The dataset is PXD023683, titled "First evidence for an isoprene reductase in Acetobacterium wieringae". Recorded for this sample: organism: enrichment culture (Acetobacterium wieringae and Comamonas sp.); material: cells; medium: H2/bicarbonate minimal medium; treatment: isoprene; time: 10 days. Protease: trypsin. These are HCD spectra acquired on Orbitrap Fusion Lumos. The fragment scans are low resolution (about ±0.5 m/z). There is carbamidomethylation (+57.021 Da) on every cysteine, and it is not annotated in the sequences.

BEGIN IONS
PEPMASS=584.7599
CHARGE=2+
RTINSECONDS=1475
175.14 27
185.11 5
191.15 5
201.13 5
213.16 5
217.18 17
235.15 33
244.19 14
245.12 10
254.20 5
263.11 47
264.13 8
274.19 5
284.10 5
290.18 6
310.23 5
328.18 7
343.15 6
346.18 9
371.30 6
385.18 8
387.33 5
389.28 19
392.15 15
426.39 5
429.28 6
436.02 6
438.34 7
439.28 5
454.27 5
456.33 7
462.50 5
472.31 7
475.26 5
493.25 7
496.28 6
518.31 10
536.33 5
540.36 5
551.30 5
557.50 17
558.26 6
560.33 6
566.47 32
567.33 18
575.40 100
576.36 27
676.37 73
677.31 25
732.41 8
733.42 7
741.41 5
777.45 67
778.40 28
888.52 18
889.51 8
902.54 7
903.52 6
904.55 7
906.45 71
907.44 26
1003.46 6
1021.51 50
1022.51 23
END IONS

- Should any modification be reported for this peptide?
  Nope.

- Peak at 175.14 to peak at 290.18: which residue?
  Delta = 115.04; match: aspartate (D) (residue mass 115.03).

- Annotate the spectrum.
  575.40 -> y5, 676.37 -> y6, 906.45 -> y8, 777.45 -> y7, 1021.51 -> y9, 263.11 -> b2, 235.15 -> a2, 778.40 -> y7 isotope, 175.14 -> y1, 576.36 -> y5 isotope, 907.44 -> y8 isotope, 677.31 -> y6 isotope, 1022.51 -> y9 isotope, 389.28 -> y3, 888.52 -> y8-18, 392.15 -> b3, 518.31 -> y4, 493.25 -> b4, 290.18 -> y2, 1003.46 -> y9-18, 371.30 -> y3-18, 475.26 -> b4-18

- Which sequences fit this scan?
  FDETTGEVDR
Confidence: firm, 99%

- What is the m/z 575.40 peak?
  The peak at m/z 575.40 comes from y5, that is, the last 5 residues (GEVDR), charge 1+.

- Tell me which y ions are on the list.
  y1, y2, y3, y4, y5, y6, y7, y8 and y9.

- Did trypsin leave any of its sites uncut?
  The peptide contains none.